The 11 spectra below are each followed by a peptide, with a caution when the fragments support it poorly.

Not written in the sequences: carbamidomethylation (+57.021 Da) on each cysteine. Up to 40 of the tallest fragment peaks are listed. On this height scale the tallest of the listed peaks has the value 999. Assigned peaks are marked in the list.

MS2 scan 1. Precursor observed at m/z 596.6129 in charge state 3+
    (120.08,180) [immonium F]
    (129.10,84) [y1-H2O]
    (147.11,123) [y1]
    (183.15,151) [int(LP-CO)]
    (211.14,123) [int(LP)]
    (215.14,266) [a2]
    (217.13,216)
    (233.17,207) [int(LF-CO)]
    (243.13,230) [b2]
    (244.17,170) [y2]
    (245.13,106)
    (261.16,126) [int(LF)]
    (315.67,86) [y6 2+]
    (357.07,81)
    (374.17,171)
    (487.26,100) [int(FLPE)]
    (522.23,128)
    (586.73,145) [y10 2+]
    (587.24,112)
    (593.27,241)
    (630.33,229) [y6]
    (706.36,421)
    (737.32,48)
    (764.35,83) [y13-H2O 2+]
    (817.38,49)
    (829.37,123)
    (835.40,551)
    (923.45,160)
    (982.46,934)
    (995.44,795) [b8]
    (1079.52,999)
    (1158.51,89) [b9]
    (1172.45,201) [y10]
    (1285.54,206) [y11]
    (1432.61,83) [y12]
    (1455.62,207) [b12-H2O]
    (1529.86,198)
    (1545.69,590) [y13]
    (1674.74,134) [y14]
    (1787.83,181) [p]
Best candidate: LELFLPEDYPMSAPK with a calcium ion in place of two protons (+37.947 Da); the site is not settled - strong, 90%

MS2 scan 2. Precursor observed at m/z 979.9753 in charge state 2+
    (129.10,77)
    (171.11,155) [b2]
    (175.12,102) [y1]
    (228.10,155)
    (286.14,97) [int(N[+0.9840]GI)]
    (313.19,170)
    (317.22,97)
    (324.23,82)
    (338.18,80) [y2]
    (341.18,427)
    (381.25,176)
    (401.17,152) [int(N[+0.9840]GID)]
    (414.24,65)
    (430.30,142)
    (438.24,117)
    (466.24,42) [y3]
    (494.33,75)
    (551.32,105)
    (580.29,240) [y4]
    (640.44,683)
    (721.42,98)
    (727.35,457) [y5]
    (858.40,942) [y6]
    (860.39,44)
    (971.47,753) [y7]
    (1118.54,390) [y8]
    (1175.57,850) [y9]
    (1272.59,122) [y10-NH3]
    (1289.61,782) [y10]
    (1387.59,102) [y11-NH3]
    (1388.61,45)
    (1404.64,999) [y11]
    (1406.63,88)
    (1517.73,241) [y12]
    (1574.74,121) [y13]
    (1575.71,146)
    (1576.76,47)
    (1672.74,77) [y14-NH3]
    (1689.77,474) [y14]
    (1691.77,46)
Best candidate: IGVN[+0.9840]GIDNGFIMFNQYR - very strong, 98%
Calculated mass: 1957.9356 Da; Cleavages seen: 15 of 16; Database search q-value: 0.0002; Stretches of unproven order: I1-G2

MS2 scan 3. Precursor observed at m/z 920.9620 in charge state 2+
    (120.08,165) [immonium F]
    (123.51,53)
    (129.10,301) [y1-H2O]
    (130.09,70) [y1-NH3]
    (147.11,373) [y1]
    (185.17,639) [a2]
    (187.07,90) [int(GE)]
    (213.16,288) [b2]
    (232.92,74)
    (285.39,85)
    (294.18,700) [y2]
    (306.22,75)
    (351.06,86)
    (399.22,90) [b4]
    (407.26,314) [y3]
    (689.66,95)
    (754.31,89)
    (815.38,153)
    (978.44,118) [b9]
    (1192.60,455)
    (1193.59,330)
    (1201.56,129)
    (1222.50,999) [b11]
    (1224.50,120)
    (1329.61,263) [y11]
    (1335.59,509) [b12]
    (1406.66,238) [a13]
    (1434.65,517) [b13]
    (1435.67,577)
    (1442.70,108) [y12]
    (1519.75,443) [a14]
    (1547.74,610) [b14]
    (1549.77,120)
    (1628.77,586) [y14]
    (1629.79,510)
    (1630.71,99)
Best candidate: VIGELEAEDEDIVLFK + a sodium ion in place of a proton (+21.982 Da) (site open) - strong, 90%

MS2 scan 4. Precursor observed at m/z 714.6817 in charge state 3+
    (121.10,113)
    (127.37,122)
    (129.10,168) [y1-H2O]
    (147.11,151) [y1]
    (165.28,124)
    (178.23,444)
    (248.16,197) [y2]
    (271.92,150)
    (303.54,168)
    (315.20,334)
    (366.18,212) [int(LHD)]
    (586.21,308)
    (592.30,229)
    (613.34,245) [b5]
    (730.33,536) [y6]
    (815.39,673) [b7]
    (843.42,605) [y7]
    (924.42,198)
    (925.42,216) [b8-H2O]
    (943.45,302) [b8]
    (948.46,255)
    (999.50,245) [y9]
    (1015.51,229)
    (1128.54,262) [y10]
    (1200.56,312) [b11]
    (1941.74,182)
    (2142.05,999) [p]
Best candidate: ERVEVSN[+0.9840]QAEGVLHDTETK - strong, 95%
Calculated mass: 2141.0237 Da; Cleavages seen: 10 of 18; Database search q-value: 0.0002; Stretches of unproven order: E1-V5, S6-N7, H14-E17

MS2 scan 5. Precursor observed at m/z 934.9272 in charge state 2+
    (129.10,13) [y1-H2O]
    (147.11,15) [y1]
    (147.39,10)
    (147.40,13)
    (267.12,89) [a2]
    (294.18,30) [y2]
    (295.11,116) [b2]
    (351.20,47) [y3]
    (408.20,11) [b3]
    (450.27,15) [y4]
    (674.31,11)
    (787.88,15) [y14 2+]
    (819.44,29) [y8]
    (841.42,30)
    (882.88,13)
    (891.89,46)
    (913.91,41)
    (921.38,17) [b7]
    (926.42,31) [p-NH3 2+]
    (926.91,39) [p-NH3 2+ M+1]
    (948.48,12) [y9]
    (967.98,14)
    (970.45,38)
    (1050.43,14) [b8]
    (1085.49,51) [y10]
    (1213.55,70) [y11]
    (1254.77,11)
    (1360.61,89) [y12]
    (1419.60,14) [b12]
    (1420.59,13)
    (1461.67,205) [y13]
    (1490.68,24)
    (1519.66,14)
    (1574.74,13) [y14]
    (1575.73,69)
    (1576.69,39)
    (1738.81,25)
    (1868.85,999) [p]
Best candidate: MYITFQDEPTGNVGFK with a sodium ion in place of a proton (+21.982 Da); the site is not settled - strong, 90%

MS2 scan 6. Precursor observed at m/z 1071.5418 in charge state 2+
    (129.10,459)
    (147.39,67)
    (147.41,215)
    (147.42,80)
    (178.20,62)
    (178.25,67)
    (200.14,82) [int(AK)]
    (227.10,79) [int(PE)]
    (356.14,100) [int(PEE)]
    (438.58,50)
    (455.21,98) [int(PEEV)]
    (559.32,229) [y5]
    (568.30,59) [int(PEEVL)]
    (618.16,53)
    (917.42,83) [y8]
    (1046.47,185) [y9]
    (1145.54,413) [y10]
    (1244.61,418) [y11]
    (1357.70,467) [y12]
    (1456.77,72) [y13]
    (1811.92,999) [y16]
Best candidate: MAKPEEVLVVENEN[+0.9840]GEVVR - strong, 85% / MAKPEEVLVVEN[+0.9840]ENGEVVR - very weak, 5%
The fragments leave the site open.
Calculated mass: 2141.0674 Da; Cleavages seen: 8 of 18; Stretches of unproven order: M1-K3, P4-E6, N12-N14, G15-R19

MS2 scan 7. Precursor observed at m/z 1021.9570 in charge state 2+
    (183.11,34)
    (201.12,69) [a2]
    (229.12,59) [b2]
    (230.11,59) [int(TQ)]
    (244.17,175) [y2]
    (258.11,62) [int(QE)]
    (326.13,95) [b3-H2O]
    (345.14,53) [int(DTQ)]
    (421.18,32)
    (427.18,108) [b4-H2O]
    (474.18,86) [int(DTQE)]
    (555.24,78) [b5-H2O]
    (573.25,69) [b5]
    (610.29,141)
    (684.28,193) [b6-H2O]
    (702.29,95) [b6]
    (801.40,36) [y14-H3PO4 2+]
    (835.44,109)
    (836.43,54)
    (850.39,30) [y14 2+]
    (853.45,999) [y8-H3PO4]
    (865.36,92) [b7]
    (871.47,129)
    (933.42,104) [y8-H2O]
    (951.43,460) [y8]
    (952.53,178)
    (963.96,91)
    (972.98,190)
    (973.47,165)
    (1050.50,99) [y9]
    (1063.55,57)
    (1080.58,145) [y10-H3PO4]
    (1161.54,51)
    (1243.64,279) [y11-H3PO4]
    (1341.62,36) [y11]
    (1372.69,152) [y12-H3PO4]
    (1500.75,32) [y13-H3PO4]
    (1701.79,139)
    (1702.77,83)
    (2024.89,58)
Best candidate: EVDTQEYQVPTGRES[+79.9663]PK - strong, 95%
Calculated mass: 2041.8994 Da; Cleavages seen: 8 of 16; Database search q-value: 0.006; Stretches of unproven order: E1-V2, T4-Q5, P10-S15, P16-K17

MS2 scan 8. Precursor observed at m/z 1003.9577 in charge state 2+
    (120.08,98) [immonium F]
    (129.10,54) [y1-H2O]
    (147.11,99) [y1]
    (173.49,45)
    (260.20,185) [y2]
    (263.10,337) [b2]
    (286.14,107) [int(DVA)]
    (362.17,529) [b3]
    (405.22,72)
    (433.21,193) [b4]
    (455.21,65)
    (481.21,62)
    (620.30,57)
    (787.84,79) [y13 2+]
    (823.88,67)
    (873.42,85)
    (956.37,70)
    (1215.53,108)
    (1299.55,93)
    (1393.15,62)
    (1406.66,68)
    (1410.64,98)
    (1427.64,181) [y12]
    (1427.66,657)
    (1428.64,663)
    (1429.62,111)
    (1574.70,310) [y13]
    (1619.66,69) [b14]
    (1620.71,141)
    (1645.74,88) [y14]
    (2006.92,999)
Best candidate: FDVAFPDNNFATEEQLK with a sodium ion in place of a proton (+21.982 Da); the site is not settled - weak, 40% / none of these - weak, 60%

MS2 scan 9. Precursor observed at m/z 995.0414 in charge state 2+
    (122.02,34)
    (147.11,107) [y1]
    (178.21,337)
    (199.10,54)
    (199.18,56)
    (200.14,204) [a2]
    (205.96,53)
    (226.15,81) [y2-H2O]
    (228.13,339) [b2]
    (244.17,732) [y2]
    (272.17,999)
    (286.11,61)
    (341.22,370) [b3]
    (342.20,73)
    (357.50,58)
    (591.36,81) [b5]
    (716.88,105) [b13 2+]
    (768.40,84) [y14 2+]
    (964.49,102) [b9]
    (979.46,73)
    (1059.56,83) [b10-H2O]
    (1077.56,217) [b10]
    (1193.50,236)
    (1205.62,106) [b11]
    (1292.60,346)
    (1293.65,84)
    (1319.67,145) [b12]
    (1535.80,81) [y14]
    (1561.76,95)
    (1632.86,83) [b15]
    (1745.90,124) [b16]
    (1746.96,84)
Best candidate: NLIIHNN[+0.9840]GSIQNIEAIPK - moderate, 65% / NLIIHN[+0.9840]NGSIQNIEAIPK - very weak, 30%
The fragments leave the site open.

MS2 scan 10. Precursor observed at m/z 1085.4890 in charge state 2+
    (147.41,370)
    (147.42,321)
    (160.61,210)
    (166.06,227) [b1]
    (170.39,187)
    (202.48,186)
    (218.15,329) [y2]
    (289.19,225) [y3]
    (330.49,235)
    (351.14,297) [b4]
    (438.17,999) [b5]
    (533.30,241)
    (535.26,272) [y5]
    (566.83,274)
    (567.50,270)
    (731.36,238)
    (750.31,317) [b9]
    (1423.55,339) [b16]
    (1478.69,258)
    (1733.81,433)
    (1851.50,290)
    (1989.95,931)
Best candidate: [+27.9949]-HAGGSPSAGIDGDSGEIVDMAAK - weak, 40% / none of these - weak, 60%

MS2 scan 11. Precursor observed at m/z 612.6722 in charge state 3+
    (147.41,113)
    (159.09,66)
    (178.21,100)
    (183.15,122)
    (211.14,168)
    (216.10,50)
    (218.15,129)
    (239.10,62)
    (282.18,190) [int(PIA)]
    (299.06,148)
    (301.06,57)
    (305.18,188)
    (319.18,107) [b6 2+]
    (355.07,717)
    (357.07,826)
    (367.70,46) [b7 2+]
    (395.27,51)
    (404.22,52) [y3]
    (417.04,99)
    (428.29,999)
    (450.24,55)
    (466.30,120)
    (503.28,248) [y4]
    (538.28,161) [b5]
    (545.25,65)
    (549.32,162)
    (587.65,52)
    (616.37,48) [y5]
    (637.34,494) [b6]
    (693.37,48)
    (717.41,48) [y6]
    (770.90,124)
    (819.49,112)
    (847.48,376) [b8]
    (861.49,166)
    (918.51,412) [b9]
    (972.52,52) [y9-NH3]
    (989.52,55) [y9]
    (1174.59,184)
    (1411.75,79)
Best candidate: VN[-17.0265]GQRVPIASNTIVEQK - weak, 60% / VNGQ[-17.0265]RVPIASNTIVEQK - very weak, 15% / none of these - very weak, 25%
The fragments leave the site open.

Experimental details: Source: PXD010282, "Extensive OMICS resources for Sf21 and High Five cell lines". The study covers Spodoptera frugiperda and Trichoplusia ni. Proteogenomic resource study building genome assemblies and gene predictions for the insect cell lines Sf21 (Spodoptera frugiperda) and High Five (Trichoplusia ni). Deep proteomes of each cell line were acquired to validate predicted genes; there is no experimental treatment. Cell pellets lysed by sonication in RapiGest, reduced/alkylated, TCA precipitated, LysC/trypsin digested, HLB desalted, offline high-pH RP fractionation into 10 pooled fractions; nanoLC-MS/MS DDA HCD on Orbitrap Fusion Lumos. The protease used was trypsin. The software merged each recognised isotope cluster into one peak at charge 1.